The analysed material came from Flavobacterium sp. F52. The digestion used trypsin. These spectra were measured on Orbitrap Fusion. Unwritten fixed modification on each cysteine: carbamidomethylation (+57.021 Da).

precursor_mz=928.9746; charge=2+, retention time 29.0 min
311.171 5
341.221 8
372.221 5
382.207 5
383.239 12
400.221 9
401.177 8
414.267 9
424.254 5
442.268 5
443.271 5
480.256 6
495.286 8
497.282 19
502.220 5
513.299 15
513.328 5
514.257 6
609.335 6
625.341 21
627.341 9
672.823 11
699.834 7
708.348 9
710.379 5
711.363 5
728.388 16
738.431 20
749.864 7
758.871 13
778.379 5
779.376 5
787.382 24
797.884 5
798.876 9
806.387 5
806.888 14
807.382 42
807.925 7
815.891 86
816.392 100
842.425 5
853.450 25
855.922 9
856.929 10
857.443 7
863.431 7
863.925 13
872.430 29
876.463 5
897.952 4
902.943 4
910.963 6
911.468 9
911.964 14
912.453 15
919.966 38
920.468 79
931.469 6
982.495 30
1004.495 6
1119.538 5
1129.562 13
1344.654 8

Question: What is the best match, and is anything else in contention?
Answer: IIGGTANTFEDIQNHVK
Certainty: 99%

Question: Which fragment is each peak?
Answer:
  383.24 y3
  497.28 y4
  625.34 y5
  738.43 y6
  853.45 y7
  982.50 y8
  1129.56 y9
  1344.65 y11
  672.82 y11^2
  708.35 y12^2
  758.87 y13^2
  787.38 y14^2
  815.89 y15^2
  872.43 y16^2
  341.22 b4
  442.27 b5
  513.30 b6
  627.34 b7
  728.39 b8
  1004.50 b10
  1119.54 b11
  806.39 b15^2
  855.92 b16^2
  480.26 y4-NH3
  699.83 y12-NH3^2
  749.86 y13-H2O^2
  778.38 y14-H2O^2
  806.89 y15-H2O^2
  807.38 y15-NH3^2
  863.43 y16-H2O^2
  863.93 y16-NH3^2
  424.25 b5-H2O
  495.29 b6-H2O
  609.34 b7-H2O
  710.38 b8-H2O
  711.36 b8-NH3
  857.44 b9-H2O
  797.88 b15-NH3^2
  414.27 a5
  919.97 precursor-H2O^2
  920.47 precursor-NH3^2
  816.39 y15^2 13C

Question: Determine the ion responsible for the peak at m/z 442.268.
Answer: The signal at m/z 442.268 corresponds to b5, namely the first 5 residues (IIGGT), charge 1+.